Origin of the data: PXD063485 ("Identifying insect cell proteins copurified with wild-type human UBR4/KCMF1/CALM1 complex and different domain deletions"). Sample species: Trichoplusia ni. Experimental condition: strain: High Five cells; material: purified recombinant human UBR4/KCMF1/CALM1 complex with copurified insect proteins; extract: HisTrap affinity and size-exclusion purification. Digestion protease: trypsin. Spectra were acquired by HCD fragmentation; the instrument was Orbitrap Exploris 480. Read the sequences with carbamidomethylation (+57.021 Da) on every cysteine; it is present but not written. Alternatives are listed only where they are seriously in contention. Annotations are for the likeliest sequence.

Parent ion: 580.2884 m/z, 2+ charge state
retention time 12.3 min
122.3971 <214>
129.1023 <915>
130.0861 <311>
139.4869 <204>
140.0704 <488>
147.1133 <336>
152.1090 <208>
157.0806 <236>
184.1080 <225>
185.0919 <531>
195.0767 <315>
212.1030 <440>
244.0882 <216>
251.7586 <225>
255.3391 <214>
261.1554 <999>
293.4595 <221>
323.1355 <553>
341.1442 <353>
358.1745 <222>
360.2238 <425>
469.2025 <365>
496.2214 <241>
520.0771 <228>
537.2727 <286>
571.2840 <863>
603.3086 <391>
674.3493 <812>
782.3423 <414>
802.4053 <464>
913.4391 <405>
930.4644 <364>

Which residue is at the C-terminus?
Lysine [K].

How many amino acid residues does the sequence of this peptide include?
Number of residues: 10.

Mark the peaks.
147.1133 is y1 +K, 261.1554 is y2 +N, 360.2238 is y3 +V, 603.3086 is y5 +NE, 674.3493 is y6 +A, 802.4053 is y7 +Q, 930.4644 is y8 +Q, 358.1745 is b3 +QTQ, 129.1023 is y1-H2O, 130.0861 is y1-NH3, 913.4391 is y8-NH3, 212.1030 is b2-H2O, 341.1442 is b3-NH3, 469.2025 is b4-NH3, 782.3423 is b7-H2O, 571.2840 is precursor-H2O++

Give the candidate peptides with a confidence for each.
QTQQANEVNK [99%]

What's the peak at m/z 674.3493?
The signal at m/z 674.3493 is annotated y6: the last 6 residues (ANEVNK), charge 1+.

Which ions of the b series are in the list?
b3.

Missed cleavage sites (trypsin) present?
Missed cleavages: none.

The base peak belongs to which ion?
The peak at m/z 261.1554 comes from y2, that is, the last 2 residues (NK), charge 1+.